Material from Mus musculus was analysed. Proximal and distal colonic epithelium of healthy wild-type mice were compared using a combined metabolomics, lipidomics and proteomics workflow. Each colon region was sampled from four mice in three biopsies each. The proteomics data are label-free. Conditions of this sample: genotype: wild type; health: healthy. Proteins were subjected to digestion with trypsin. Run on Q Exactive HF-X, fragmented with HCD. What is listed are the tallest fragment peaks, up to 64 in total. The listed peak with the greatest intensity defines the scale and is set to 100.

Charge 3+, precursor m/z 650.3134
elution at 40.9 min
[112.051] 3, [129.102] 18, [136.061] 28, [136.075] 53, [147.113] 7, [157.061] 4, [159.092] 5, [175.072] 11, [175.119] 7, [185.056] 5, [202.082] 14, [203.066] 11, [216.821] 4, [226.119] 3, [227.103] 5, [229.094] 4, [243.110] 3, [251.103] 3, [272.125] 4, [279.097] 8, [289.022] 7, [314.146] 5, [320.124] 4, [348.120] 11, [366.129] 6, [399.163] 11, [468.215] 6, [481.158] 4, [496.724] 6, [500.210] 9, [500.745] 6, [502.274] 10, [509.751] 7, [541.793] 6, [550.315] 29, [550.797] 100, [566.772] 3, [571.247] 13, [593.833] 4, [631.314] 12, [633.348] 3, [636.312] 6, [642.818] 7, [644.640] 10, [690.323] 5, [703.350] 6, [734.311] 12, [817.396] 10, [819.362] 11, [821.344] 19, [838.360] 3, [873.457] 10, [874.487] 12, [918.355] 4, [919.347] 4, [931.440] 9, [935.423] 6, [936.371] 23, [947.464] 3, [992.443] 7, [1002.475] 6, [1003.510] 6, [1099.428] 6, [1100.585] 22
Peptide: RQFEEEKANWEAQQR (99%)
Error: -0.2 ppm
Share of listed intensity explained: 16%
Protein's organism: Mus musculus
Observed mass: 1947.918 Da
Order not shown by the fragments: R1-E5, A12-Q14
Marked peaks:
175.119	y1+
502.274	y4+
631.314	y5+
817.396	y6+
931.440	y7+
1002.475	y8+
690.323	b5+
819.362	b6+
947.464	b7+
509.751	b8++
566.772	b9++
500.745	b8-H2O++
644.640	parent-NH3+++
159.092	immonium W